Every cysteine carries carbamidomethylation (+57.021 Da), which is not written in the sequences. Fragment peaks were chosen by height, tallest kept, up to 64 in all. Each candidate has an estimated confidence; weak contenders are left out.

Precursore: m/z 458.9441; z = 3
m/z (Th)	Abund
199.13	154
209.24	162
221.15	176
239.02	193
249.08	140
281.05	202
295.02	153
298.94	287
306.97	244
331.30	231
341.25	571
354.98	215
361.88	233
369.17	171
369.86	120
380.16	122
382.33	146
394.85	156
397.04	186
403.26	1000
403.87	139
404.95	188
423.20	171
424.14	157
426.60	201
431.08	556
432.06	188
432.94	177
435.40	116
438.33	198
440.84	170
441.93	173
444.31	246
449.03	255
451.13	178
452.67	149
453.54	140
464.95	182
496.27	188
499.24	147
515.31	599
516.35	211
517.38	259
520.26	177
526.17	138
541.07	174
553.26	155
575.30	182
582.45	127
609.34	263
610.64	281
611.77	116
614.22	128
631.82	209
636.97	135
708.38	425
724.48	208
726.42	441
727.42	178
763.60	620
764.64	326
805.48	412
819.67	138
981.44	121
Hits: {"M[Oxidation]KAPAPPLVLPPK": "very high"}
Mods: oxidation on M1
Formula: C65H111N15O15S
Calculated monoisotopic mass: 1373.8105 Da
Mass error: -0.0 ppm
Backbone bonds with an ion: 5 of 12
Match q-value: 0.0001
Taxon: Homo sapiens
Residues whose order the peaks leave open: M1-P4, P7-L8, V9-L10, P11-K13
Peak identities: 306.97 is b6²⁺, 341.25 is y3, 382.33 is y7²⁺, 431.08 is y8²⁺, 444.31 is b4, 515.31 is b5, 516.35 is b5 iso1, 553.26 is y5, 763.60 is y7, 764.64 is y7 iso1

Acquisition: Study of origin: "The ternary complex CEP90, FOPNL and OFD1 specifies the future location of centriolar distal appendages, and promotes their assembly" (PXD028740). The origin of the sample is Homo sapiens. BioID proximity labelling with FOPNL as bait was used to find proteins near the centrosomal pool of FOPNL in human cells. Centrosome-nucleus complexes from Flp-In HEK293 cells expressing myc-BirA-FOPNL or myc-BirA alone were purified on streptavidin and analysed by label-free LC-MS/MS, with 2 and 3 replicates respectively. The sample: strain: HEK293 Flp-In T-REx; material: centrosome-nucleus complexes; extract: streptavidin pull-down (BioID). Digestion of the proteins employed trypsin. Recorded with CID fragmentation (instrument: Orbitrap Fusion). Expect fragment mass errors of up to 0.5 m/z.